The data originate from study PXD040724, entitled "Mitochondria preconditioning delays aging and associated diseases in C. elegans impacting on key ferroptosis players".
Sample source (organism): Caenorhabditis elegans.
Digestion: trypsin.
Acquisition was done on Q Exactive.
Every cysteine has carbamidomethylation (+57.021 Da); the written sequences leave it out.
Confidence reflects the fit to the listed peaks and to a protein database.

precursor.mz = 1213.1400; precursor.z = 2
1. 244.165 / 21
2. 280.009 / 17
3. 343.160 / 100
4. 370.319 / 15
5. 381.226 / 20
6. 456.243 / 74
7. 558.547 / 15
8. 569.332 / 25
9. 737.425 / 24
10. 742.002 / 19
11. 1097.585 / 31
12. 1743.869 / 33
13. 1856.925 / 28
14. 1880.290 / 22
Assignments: 244.165 = y2 +PK | 381.226 = y3 +H | 737.425 = y7 | 1743.869 = y16 | 1856.925 = y17 +L | 343.160 = b3 +DVQ | 456.243 = b4 +I | 569.332 = b5 +I | 1097.585 = y20-NH3^2+
Best hit: DVQIILESTSNQNFVGSIVHPK
Estimated confidence: 90%
Theoretical neutral mass: 2424.2649 Da; Precursor error: +0.2 ppm; Intensity explained: 80%; Bond coverage: 7 of 21; From protein: Staphylococcal nuclease domain-containing protein 1 (tsn-1, Q19328); Stretches of unproven order: D1-Q3, E7-V15, G16-V19, P21-K22